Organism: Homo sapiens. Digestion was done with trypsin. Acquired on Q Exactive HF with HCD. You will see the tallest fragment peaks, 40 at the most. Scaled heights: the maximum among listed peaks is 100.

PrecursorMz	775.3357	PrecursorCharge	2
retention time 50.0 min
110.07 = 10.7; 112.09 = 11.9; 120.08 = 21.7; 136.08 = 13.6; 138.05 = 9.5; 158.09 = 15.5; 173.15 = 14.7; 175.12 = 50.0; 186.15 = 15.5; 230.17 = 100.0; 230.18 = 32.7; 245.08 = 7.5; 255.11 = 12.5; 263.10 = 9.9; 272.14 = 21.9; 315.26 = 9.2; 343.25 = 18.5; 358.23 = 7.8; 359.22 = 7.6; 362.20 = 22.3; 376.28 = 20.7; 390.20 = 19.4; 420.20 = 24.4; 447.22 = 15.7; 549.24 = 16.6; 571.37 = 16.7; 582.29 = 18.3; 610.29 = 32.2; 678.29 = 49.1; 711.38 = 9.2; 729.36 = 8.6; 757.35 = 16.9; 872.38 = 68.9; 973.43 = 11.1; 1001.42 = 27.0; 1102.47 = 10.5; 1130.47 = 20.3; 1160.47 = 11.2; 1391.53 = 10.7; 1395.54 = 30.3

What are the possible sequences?
[TMT6plex]-C[Carbamidomethyl]GYFDEEMNR - 0.99

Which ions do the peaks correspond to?
175.12 y1
420.20 y3
549.24 y4
678.29 y5
1160.47 y9
390.20 b1
447.22 b2
610.29 b3
757.35 b4
872.38 b5
1001.42 b6
1130.47 b7
158.09 y1-NH3
272.14 y2-NH3
362.20 a1
582.29 a3
729.36 a4
973.43 a6
1102.47 a7
245.08 internal DE
263.10 internal FD
112.09 immonium R-NH3
120.08 immonium F
136.08 immonium Y
230.17 tag ion

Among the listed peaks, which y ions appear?
y1, y3, y4, y5 and y9.

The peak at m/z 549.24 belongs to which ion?
The m/z 549.24 peak is y4, meaning the last 4 residues (EMNR), charge 1+.

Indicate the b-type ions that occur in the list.
b1, b2, b3, b4, b5, b6 and b7.

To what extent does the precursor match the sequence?
Theoretical m/z = 775.3343, thus error = +1.8 ppm.